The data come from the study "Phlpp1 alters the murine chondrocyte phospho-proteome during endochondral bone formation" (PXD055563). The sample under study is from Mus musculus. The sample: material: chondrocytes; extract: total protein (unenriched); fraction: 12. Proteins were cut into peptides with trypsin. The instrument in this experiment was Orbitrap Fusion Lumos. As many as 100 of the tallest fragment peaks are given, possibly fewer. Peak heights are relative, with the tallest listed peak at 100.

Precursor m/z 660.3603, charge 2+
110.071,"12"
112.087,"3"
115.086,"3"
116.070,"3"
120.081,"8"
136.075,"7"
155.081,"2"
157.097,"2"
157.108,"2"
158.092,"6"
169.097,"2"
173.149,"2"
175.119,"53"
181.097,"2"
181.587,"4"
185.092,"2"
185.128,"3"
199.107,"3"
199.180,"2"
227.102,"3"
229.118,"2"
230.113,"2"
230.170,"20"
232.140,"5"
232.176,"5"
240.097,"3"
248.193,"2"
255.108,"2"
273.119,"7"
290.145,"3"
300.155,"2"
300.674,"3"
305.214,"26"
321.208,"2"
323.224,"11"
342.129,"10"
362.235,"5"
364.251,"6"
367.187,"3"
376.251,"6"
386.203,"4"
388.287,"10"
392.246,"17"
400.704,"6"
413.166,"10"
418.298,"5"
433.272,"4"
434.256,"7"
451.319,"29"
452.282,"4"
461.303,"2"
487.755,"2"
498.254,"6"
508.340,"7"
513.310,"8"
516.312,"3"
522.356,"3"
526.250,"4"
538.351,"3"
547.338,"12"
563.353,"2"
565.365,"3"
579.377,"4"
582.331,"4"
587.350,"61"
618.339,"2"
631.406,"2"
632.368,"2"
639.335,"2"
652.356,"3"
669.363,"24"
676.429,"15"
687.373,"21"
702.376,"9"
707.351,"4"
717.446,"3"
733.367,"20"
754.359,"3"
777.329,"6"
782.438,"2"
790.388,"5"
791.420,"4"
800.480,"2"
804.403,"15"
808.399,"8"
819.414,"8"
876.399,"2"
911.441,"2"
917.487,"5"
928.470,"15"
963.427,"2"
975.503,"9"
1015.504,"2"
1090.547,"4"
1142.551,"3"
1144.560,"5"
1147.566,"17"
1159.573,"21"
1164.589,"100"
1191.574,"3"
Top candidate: [TMTpro]-SPEDALLDR
Estimated probability: 0.99
PTMs: a TMTpro tag on the N-terminus | Chemical formula: C50[13C]7H95N13[15N]2O20 | Error: +0.5 ppm | Intensity explained: 35% | Species: Mus musculus | Order taken from the database: P2-E3
Annotation: 175.119 [y1 +R], 290.145 [y2 +D], 516.312 [y4 +LL], 587.350 [y5 +A], 702.376 [y6 +D], 928.470 [y8 +PE], 392.246 [b1 +[TMTpro]-S], 618.339 [b3 +PE], 733.367 [b4 +D], 804.403 [b5 +A], 917.487 [b6 +L], 157.108 [y1-18], 158.092 [y1-17], 273.119 [y2-17], 386.203 [y3-17], 911.441 [y8-17], 364.251 [a1], 461.303 [a2], 300.155 [internal-DAL], 342.129 [internal-PED], 413.166 [internal-PEDA], 526.250 [internal-PEDAL], 639.335 [internal-PEDALL], 112.087 [Imm-R-17], 305.214 [intact tag]